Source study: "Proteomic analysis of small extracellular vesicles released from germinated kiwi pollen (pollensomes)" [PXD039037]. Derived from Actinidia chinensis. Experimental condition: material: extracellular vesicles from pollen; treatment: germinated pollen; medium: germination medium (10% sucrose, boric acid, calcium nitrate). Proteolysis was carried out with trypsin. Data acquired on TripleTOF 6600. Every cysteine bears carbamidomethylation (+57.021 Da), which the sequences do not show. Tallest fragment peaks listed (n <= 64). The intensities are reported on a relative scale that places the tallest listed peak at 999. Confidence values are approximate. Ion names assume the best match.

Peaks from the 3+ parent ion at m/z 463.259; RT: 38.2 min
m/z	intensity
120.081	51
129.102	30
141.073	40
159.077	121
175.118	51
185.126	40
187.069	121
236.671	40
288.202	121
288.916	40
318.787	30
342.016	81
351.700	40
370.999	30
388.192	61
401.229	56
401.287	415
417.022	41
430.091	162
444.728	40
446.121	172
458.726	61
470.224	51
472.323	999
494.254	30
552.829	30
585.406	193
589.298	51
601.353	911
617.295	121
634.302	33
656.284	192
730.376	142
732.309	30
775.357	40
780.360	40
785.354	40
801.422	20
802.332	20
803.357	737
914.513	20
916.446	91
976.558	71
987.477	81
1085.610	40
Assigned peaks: 175.118 = y1; 288.202 = y2; 401.287 = y3; 472.323 = y4; 585.406 = y5; 976.558 = y8; 552.829 = y9²⁺; 601.353 = y10²⁺; 187.069 = b2; 656.284 = b6; 803.357 = b7; 916.446 = b8; 458.726 = b8²⁺; 987.477 = b9; 785.354 = b7-H2O; 159.077 = a2; 775.357 = a7; 185.126 = internal LA; 470.224 = internal PKDE; 617.295 = internal PKDEF; 730.376 = internal PKDEFL; 120.081 = imm F
First choice: ADPKDEFLAILR
Assignment confidence: 0.99
Mods: none; Calculated mass: 1386.7507 Da; Share of listed intensity explained: 80%; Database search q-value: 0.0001